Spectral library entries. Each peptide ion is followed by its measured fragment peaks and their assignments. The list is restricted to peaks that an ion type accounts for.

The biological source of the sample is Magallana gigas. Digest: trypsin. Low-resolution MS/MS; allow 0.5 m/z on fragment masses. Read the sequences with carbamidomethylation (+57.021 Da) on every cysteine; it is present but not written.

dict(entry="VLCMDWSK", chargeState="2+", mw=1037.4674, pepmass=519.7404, data=[(185.17, 14, "a2"), (213.19, 14, "b2"), (373.30, 12, "b3"), (413.75, 25, "y6++"), (470.31, 13, "y7++"), (504.25, 8, "b4"), (510.45, 35, "precursor-H2O++"), (535.27, 7, "y4"), (666.33, 23, "y5"), (826.31, 100, "y6"), (827.34, 9, "y6 13C")])
Certainty: 0.98

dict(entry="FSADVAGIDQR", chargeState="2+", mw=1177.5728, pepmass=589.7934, data=[(303.27, 62, "y2"), (418.28, 41, "y3"), (421.23, 18, "b4"), (502.18, 18, "b5-H2O"), (520.23, 41, "b5"), (521.28, 10, "b5 13C"), (531.30, 15, "y4"), (580.59, 82, "precursor-H2O++"), (659.37, 100, "y6"), (660.32, 27, "y6 13C"), (743.41, 13, "b8-H2O"), (758.43, 21, "y7"), (761.45, 25, "b8"), (873.40, 17, "y8"), (876.37, 18, "b9"), (944.44, 17, "y9")])
Certainty: 0.99

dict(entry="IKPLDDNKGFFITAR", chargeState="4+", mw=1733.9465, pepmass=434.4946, data=[(246.18, 5, "y2"), (347.27, 44, "y3"), (460.28, 10, "y4"), (541.44, 11, "y14+++"), (564.92, 12, "b10++"), (584.98, 4, "y10++"), (638.51, 100, "b11++"), (642.31, 7, "y11++"), (695.00, 9, "b12++")])
Certainty: 0.99

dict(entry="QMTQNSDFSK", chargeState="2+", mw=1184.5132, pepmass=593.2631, data=[(381.24, 2, "y3"), (463.72, 4, "y8++"), (478.31, 7, "y4-H2O"), (496.25, 3, "y4"), (583.43, 9, "y5"), (584.38, 100, "precursor-H2O++"), (697.35, 6, "y6"), (926.40, 3, "y8")])
Certainty: 0.99